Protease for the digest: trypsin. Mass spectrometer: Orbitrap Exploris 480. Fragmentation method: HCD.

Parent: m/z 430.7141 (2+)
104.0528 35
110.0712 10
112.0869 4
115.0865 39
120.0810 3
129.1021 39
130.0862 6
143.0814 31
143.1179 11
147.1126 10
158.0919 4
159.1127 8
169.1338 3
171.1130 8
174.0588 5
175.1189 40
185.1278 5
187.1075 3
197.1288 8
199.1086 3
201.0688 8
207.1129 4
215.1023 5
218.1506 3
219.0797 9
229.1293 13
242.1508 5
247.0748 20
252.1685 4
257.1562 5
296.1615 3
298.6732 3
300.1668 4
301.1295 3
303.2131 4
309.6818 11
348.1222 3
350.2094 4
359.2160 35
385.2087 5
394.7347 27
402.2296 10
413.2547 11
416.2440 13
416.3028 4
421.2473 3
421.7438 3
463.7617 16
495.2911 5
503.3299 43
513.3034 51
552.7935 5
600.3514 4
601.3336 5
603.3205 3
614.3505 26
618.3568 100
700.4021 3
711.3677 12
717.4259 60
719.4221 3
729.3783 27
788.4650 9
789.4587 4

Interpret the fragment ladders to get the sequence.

Converting the precursor at m/z 430.7141 (2+) to neutral mass gives 859.414 Da.

Series: y; read from: C-terminus; start: water plus a proton (19.018):
y1 147.1126: +128.0948 = K
y2 218.1506: +71.0380 = A
y 513.3034: +295.1528 = an open gap
y 614.3505: +101.0471 = T
y 729.3783: +115.0278 = D
Last y ion to whole peptide (MH+): 131.04 = M

The b series goes from the N-terminus, and its starting value is a proton (1.007):
b2 247.0748: +246.0675 = possibly D + M
b3 348.1222: +101.0474 = T

These singly charged ions give only part of the sequence: MDT(295.1528 Da)AK.

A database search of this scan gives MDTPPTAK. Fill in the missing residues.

295.1528 = PPT (calculated 295.153)
Peptide mass: 859.411 Da (calculated).

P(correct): 0.99
Matched peaks: 513.3034 = y5, 129.1021 = y1-H2O, 104.0528 = imm(M), 729.3783 = y7, 614.3505 = y6, 247.0748 = b2, 711.3677 = y7-H2O, 147.1126 = y1, 219.0797 = a2, 130.0862 = y1-NH3, 495.2911 = y5-H2O, 257.1562 = y5(2+), 298.6732 = y6-H2O(2+), 348.1222 = b3, 218.1506 = y2, 296.1615 = internal-TPP
Likely interfering peptide: AAVDSLKR/2 at m/z 430.25, with 143.0814 = b2, 175.1189 = y1, 242.1508 = b3, 303.2131 = y2, 503.3299 = y4, 618.3568 = y5, 717.4259 = y6, 788.4650 = y7